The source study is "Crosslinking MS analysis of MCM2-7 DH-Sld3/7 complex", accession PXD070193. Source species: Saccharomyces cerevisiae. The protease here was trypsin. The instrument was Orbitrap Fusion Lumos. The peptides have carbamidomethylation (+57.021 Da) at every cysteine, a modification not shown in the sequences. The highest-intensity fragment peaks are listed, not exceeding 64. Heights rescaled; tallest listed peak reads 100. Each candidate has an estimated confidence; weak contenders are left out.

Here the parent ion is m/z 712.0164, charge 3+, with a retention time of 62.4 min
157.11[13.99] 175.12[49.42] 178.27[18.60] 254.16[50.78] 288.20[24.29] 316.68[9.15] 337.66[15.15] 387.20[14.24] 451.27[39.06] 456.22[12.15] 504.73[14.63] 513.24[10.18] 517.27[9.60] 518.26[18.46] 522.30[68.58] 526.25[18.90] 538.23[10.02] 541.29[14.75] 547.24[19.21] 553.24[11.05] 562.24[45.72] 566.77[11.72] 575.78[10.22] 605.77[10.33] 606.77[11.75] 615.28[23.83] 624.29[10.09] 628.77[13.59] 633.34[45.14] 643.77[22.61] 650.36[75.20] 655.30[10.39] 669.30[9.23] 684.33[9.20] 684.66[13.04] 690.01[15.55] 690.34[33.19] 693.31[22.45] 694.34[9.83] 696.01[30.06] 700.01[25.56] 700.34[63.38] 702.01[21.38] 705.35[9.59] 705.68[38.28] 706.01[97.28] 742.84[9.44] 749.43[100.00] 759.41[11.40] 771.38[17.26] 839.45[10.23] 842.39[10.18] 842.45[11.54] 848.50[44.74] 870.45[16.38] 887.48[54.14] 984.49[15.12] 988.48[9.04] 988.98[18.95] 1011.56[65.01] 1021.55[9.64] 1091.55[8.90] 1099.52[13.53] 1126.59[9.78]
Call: RPVMSEAVNDYVVQAYIR and an aluminium ion in place of three protons (+23.958 Da), position not fixed by the fragments
Probability: 90%
From protein: DNA replication licensing factor MCM7 (MCM7, P38132)
Neutral mass: 2133.027 Da
Marked peaks: y6 = 749.43, precursor-H2O³⁺ = 706.01, y5 = 650.36, y4 = 522.30, y8 = 1011.56, b6 = 700.34, b2 = 254.16, y1 = 175.12, b10²⁺ = 562.24, y5-NH3 = 633.34, y7 = 848.50, y3 = 451.27, y2 = 288.20, internal PVMSEA = 615.28, b11²⁺ = 643.77, b12²⁺ = 693.31, b7 = 771.38, b8 = 870.45, b9 = 984.49, y1-H2O = 157.11, y9-H2O²⁺ = 566.77, a8 = 842.45, b10-H2O²⁺ = 553.24, y9²⁺ = 575.78, b15²⁺ = 842.39, y10-NH3²⁺ = 624.29, b13²⁺ = 742.84